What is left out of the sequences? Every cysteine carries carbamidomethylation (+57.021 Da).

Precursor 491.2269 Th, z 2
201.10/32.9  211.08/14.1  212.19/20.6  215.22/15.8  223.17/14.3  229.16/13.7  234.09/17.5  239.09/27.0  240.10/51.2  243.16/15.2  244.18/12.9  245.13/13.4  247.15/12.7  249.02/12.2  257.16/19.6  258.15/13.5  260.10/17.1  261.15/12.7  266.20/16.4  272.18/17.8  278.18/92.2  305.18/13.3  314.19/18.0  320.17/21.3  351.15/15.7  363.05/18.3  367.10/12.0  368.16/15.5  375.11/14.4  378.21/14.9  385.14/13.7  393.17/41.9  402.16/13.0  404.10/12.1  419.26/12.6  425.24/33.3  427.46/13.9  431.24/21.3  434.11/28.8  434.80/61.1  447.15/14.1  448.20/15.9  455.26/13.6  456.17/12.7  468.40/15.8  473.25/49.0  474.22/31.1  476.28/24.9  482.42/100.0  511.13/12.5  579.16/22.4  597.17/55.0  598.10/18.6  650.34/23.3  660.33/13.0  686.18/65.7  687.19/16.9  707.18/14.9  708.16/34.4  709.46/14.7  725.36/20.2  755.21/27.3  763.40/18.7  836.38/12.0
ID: QQQGFDMK
ID confidence: high, 99%
Chemical formula: C41H64N12O14S; Share of listed intensity explained: 36%; Bonds covered: 5 of 7; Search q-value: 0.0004; Protein: PtsGHI operon antiterminator (glcT, O31691); Location: 112-119; Species: Bacillus subtilis
Labelled peaks: [(229.16, "a2"), (239.09, "b2-18"), (240.10, "b2-17"), (257.16, "b2"), (278.18, "y2"), (367.10, "b3-18"), (368.16, "b3-17"), (385.14, "b3"), (393.17, "y3"), (425.24, "b4-17"), (427.46, "y7^2"), (482.42, "p-18^2"), (597.17, "y5"), (598.10, "y5 M+1"), (725.36, "y6"), (836.38, "y7-17")]

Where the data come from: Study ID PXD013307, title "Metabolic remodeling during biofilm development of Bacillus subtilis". Source species: Bacillus subtilis subsp. subtilis NCIB 3610 = ATCC 6051 = DSM 10. Conditions of this sample: strain: NCIB 3610; material: pellicle biofilm cells; time: 32 h. enzyme=trypsin. Fragment ions were generated by HCD. Fragment m/z values are accurate only to about 0.5.